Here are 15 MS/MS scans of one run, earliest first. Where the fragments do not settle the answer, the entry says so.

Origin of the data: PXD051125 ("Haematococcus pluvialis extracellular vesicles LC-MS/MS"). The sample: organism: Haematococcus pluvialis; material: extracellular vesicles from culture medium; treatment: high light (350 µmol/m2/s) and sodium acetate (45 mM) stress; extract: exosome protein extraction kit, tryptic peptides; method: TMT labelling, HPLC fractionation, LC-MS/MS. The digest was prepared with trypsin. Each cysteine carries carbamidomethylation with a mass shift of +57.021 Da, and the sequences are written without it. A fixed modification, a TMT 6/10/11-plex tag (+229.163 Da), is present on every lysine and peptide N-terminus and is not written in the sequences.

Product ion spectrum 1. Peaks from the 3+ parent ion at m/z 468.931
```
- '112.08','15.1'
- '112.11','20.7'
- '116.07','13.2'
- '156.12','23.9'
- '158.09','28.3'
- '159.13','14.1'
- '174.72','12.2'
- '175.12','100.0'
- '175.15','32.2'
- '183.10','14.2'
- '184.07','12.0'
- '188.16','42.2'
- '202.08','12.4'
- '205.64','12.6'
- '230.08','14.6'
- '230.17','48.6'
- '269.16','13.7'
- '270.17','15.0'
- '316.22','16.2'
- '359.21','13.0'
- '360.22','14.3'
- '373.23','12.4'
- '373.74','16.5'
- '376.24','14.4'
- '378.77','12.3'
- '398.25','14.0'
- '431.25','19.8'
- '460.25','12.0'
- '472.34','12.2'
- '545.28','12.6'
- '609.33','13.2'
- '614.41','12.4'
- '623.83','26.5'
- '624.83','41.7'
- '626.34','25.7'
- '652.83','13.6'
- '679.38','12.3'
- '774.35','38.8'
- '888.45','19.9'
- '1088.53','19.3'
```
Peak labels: 158.09 y1-NH3, 175.12 y1, 230.17 cleaved tag, 316.22 y3²⁺, 359.21 b1, 373.74 y4²⁺, 545.28 b3, 614.41 y3-NH3, 774.35 b5
Possible sequences:
1) EADNDVKR, probability 65%
2) something else, probability 35%

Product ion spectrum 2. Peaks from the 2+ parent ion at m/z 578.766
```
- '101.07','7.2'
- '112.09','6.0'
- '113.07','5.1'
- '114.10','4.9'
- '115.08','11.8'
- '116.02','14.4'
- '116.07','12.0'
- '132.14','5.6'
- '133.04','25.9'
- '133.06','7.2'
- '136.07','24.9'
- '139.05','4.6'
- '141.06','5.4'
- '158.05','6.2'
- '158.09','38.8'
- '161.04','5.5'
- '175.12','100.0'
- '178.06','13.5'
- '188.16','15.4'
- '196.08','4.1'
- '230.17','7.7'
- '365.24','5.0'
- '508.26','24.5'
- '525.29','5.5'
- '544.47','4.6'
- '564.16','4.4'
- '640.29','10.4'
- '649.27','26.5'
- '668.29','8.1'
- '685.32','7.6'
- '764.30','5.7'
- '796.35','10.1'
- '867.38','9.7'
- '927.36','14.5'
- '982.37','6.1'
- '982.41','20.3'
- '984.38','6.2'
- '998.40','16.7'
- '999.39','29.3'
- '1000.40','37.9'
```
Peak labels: 101.07 imm. Q, 112.09 imm. R-NH3, 133.04 imm. C(cam), 136.07 imm. Y, 158.09 y1-NH3, 175.12 y1, 230.17 cleaved tag, 365.24 a1, 508.26 b2, 640.29 a3, 649.27 y5, 668.29 b3, 764.30 y6, 796.35 b4, 867.38 b5, 982.41 b6
Possible sequences:
1) YDCQADR, probability 85%
2) something else, probability 15%
Formula: C44[13C]4H74N13[15N]O17S | Share of listed intensity explained: 57% | Protein match: Chromate transporter (HaLaN_25973, A0A6A0A4S4)

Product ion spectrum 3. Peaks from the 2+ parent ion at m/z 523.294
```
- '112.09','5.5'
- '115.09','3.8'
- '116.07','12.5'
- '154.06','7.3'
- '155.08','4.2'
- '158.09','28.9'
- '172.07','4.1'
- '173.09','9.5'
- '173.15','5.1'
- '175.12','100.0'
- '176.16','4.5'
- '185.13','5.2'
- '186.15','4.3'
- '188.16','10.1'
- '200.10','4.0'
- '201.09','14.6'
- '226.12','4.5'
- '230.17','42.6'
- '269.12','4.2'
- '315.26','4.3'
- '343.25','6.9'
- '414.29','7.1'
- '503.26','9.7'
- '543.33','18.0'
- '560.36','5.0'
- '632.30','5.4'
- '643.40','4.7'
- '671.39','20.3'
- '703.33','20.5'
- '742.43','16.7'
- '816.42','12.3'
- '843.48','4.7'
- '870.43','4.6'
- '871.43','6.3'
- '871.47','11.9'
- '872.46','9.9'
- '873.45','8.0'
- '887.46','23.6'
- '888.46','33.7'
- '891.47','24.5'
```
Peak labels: 112.09 imm. R-NH3, 158.09 y1-NH3, 173.09 internal AE-CO, 175.12 y1, 200.10 internal QA, 201.09 internal AE, 230.17 cleaved tag, 315.26 a1, 343.25 b1, 414.29 b2, 503.26 y4, 543.33 b3, 632.30 y5, 643.40 a4, 671.39 b4, 703.33 y6, 742.43 b5, 843.48 a6, 871.47 b6
Possible sequences:
1) LAEQAER, probability 90%
Formula: C41[13C]4H77N12[15N]O15 | Share of listed intensity explained: 63% | Protein match: FTT1 1433 protein (HaLaN_17586, A0A699ZE94)

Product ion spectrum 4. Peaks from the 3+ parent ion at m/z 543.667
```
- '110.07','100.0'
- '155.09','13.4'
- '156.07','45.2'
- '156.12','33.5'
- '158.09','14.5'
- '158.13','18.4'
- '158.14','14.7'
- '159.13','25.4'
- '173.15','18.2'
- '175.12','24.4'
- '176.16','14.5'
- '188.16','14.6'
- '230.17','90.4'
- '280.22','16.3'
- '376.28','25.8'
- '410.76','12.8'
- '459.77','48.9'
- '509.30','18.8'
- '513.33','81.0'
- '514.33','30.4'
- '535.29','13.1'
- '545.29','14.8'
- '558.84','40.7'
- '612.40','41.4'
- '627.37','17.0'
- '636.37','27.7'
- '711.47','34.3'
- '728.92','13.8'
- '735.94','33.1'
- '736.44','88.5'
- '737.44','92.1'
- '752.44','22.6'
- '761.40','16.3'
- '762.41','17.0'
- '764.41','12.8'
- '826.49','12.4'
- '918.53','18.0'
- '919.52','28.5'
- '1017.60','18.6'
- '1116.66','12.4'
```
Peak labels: 110.07 imm. H, 230.17 cleaved tag, 376.28 y1, 459.77 b4²⁺, 509.30 b5²⁺, 513.33 y2, 558.84 b6²⁺, 612.40 y3, 627.37 b7²⁺, 711.47 y4, 826.49 y5, 918.53 b4, 1017.60 b5, 1116.66 b6
Possible sequences:
1) KSEDVVHK, probability 85%
2) something else, probability 15%
Formula: C64[13C]12H128N15[15N]3O20 | Share of listed intensity explained: 45%

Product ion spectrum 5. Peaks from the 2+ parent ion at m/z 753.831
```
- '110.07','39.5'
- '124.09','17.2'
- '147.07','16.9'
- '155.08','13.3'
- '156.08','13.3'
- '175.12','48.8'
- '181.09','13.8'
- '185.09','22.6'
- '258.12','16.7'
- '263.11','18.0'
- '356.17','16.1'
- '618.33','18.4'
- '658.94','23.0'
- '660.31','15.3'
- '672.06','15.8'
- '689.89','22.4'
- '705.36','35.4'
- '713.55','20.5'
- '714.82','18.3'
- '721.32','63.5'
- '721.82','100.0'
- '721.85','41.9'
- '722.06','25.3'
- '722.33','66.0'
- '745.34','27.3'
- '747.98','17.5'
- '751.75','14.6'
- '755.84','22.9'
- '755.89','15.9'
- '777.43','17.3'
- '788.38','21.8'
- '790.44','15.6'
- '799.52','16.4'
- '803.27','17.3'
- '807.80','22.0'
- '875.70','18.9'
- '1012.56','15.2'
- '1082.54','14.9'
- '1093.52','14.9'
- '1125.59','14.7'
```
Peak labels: none
Possible sequences: unidentified

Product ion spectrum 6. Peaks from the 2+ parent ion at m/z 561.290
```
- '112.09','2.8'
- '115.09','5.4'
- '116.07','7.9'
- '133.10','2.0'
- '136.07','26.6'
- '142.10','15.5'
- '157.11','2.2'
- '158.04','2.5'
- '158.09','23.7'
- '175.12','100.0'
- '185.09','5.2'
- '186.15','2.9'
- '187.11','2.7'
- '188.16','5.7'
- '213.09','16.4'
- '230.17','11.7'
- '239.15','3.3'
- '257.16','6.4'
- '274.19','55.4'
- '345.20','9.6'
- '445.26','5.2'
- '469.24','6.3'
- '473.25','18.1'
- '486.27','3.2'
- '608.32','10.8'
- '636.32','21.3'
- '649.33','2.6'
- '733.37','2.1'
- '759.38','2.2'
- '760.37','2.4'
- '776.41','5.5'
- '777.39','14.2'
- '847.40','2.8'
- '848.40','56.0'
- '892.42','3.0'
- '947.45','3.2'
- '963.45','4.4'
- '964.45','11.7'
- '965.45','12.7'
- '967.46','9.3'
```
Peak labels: 112.09 imm. R-NH3, 136.07 imm. Y, 157.11 y1-H2O, 158.09 y1-NH3, 175.12 y1, 213.09 internal PD, 230.17 cleaved tag, 257.16 y2-NH3, 274.19 y2, 345.20 b1, 445.26 a2, 469.24 y4-NH3, 473.25 b2, 486.27 y4, 608.32 a3, 636.32 b3, 649.33 y5, 733.37 b4, 759.38 y6-H2O, 777.39 y6, 848.40 b5
Possible sequences:
1) DQYPDVR, probability 90%
Formula: C46[13C]4H77N12[15N]O16 | Share of listed intensity explained: 79% | Protein match: TOG domain-containing protein (HaLaN_26109, A0A6A0A5F8)

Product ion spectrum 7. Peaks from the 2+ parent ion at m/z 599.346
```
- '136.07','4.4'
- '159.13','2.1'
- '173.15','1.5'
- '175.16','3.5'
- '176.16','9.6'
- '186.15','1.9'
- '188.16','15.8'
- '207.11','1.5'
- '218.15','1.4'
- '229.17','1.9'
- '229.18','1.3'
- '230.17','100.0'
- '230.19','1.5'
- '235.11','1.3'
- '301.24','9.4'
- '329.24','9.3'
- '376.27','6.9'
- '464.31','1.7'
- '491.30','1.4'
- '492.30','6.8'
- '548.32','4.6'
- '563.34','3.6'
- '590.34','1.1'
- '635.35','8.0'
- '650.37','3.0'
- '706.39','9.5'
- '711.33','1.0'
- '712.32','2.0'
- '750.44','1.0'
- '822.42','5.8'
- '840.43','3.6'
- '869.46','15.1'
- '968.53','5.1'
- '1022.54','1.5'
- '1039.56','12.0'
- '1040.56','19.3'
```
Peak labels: 136.07 imm. Y, 230.17 cleaved tag, 301.24 a1, 329.24 b1, 376.27 y1, 464.31 a2, 491.30 y2, 492.30 b2, 548.32 y3, 563.34 b3, 590.34 precursor-H2O²⁺, 635.35 y4, 650.37 b4, 706.39 y5, 822.42 b6, 869.46 y6
Possible sequences:
1) VYASGDK, probability 95%
Formula: C48[13C]8H90N10[15N]2O16 | Share of listed intensity explained: 68%

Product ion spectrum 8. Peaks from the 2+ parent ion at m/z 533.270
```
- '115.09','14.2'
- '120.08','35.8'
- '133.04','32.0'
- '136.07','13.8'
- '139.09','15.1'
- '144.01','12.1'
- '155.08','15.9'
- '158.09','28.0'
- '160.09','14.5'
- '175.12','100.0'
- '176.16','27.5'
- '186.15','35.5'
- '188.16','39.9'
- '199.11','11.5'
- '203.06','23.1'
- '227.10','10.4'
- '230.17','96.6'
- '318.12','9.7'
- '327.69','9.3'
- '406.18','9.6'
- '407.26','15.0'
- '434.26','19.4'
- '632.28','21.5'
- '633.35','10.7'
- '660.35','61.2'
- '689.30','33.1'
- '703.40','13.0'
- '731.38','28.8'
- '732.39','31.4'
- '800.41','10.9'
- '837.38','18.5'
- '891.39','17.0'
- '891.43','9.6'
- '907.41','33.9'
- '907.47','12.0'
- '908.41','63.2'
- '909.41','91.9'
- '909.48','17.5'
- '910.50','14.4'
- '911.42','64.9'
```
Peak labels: 120.08 imm. F, 133.04 imm. C(cam), 158.09 y1-NH3, 175.12 y1, 230.17 cleaved tag, 318.12 y2-NH3, 406.18 y3, 434.26 b2, 632.28 y5, 660.35 b4, 689.30 y6, 703.40 a5, 731.38 b5, 891.43 b6
Possible sequences:
1) FGPEACR, probability 65%
2) something else, probability 35%

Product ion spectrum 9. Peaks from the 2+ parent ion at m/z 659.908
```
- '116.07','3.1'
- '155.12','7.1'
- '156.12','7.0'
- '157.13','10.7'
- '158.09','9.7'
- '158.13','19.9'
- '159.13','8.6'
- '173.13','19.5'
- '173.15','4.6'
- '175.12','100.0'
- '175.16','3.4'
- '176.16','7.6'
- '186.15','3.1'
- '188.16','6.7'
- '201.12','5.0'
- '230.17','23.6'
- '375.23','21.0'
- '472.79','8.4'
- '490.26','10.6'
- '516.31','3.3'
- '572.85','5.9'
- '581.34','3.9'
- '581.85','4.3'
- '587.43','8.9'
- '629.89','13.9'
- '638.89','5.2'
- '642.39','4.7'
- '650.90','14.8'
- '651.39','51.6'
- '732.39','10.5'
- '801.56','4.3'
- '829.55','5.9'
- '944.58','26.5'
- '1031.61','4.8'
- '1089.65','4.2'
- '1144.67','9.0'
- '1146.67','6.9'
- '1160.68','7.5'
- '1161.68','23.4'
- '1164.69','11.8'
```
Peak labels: 158.09 y1-NH3, 173.13 internal SI-CO, 175.12 y1, 201.12 internal SI, 230.17 cleaved tag, 375.23 y3, 472.79 b4²⁺, 490.26 y4, 516.31 b5²⁺, 572.85 b6²⁺, 587.43 b1, 650.90 precursor-H2O²⁺, 651.39 precursor-NH3²⁺, 732.39 y6, 801.56 a3, 829.55 b3, 944.58 b4, 1031.61 b5
Possible sequences:
1) KLEDSIR, probability 45%
2) something else, probability 55%

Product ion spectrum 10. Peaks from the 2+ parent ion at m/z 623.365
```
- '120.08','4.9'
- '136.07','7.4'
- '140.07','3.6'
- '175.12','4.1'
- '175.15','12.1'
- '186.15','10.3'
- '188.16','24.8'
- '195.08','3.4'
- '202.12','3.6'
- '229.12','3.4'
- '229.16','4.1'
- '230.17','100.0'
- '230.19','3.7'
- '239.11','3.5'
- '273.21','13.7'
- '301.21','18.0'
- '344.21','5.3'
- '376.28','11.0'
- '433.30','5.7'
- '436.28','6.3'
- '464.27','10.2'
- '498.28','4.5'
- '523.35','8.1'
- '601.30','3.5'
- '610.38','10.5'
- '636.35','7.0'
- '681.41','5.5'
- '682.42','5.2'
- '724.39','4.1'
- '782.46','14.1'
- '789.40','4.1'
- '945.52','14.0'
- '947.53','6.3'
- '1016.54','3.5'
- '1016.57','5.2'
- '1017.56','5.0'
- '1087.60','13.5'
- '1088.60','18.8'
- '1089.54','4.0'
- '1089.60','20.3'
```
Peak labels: 120.08 imm. F, 136.07 imm. Y, 230.17 cleaved tag, 273.21 a1, 301.21 b1, 376.28 y1, 436.28 a2, 464.27 b2, 523.35 y2, 610.38 y3, 636.35 b4, 681.41 y4, 782.46 y5, 945.52 y6
Possible sequences:
1) AYTASFK, probability 90%
Formula: C53[13C]8H94N10[15N]2O15 | Share of listed intensity explained: 55% | Protein match: Hydrolase_4 domain-containing protein (HaLaN_01508, A0A699YLD5)

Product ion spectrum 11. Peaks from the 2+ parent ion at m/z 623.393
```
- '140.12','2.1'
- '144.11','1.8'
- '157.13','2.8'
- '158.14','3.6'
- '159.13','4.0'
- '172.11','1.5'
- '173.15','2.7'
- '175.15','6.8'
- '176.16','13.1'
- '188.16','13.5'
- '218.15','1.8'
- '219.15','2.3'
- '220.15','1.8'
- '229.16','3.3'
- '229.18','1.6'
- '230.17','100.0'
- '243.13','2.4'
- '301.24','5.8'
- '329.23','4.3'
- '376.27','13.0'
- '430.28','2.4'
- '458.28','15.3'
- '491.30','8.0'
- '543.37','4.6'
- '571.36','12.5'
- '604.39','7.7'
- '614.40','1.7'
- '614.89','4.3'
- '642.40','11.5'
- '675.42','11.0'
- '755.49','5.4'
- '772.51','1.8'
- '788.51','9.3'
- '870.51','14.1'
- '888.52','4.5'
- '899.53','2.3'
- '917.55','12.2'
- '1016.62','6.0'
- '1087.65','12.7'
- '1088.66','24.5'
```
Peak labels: 230.17 cleaved tag, 243.13 internal EL, 301.24 a1, 329.23 b1, 376.27 y1, 430.28 a2, 458.28 b2, 491.30 y2, 543.37 a3, 571.36 b3, 604.39 y3, 642.40 b4, 675.42 y4, 755.49 b5, 788.51 y5, 870.51 b6, 899.53 y6-H2O, 917.55 y6
Possible sequences:
1) VELAIDK, probability 90%
Formula: C51[13C]8H102N10[15N]2O16 | Share of listed intensity explained: 67% | Protein match: Arginine/serine-rich protein 45 (HaLaN_10032, A0A699Z451)

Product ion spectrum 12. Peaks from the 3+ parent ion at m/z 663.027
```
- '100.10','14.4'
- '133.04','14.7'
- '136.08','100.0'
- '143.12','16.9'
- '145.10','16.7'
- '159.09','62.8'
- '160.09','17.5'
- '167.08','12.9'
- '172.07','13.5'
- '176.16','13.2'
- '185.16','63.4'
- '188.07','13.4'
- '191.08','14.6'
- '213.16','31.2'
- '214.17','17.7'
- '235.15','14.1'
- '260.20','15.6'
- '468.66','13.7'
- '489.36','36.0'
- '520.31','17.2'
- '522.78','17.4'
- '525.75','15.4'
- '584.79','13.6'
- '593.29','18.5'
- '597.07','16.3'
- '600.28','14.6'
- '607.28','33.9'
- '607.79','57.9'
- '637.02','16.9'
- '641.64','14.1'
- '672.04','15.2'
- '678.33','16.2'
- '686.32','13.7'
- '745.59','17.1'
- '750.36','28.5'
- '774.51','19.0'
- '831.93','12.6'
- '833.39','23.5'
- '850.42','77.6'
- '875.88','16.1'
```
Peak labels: none
Possible sequences: unidentified

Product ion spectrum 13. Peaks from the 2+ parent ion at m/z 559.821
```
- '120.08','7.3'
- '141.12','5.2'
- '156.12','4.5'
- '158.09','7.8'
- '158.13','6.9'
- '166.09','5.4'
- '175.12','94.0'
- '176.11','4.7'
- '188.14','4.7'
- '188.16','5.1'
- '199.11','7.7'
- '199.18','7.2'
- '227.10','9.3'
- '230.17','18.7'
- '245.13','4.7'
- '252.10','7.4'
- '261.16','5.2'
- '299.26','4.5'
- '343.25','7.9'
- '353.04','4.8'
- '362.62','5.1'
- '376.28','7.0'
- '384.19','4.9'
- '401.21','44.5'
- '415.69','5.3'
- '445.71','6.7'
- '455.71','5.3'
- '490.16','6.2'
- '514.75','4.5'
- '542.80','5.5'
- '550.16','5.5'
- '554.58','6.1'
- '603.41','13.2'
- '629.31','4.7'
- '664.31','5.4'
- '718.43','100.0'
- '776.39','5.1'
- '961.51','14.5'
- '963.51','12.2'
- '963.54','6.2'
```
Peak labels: 120.08 imm. F, 158.09 y1-NH3, 175.12 y1, 199.11 internal PE-CO, 227.10 internal PE, 230.17 cleaved tag, 343.25 b1, 401.21 y3, 603.41 b3, 718.43 b4, 776.39 y6
Possible sequences:
1) LIFDPER, probability 35%
2) something else, probability 65%

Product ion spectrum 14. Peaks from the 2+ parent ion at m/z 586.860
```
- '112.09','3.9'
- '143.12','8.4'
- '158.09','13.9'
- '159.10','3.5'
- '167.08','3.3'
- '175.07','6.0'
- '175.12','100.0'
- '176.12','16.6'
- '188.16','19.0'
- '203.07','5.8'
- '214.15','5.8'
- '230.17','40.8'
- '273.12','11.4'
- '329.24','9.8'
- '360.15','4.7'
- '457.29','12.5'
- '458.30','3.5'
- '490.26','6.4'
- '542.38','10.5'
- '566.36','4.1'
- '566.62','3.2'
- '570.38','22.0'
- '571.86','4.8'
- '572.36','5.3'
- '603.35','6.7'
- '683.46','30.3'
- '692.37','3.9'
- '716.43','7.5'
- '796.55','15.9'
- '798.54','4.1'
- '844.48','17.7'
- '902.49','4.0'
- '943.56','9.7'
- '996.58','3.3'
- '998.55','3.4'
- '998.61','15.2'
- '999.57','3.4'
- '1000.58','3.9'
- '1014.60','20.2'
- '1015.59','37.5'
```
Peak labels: 112.09 imm. R-NH3, 158.09 y1-NH3, 175.12 y1, 230.17 cleaved tag, 273.12 y2-NH3, 329.24 b1, 360.15 y3-NH3, 457.29 b2, 490.26 y4, 542.38 a3, 570.38 b3, 603.35 y5, 683.46 b4, 716.43 y6, 796.55 b5, 844.48 y7, 998.61 b7
Possible sequences:
1) VQLLLSDR, probability 90%
Formula: C49[13C]4H94N13[15N]O15 | Share of listed intensity explained: 64%

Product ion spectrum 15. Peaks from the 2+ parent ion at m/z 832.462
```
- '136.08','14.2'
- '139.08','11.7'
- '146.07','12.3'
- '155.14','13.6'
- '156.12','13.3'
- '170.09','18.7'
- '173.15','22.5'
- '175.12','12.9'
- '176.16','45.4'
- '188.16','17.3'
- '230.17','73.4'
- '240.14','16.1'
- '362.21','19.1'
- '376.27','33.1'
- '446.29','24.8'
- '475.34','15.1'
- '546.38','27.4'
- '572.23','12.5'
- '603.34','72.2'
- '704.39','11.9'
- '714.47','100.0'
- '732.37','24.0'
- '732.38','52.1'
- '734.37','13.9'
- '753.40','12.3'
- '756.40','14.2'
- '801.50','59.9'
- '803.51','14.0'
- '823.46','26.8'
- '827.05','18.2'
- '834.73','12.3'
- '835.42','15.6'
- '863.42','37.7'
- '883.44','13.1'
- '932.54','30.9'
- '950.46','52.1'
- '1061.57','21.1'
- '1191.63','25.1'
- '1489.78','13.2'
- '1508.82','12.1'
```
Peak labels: 230.17 cleaved tag, 376.27 y1, 446.29 a2, 475.34 y2, 546.38 y3, 603.34 b3, 714.47 y5, 732.38 b4, 801.50 y6, 823.46 precursor-H2O²⁺, 835.42 a5, 863.42 b5, 932.54 y7, 950.46 b6, 1061.57 y8
Possible sequences:
1) MLEEMSPAAVK, probability 99%
Formula: C67[13C]8H128N14[15N]2O21S2 | Share of listed intensity explained: 61% | Protein match: protein disulfide-isomerase (HaLaN_25898, A0A699ZX91)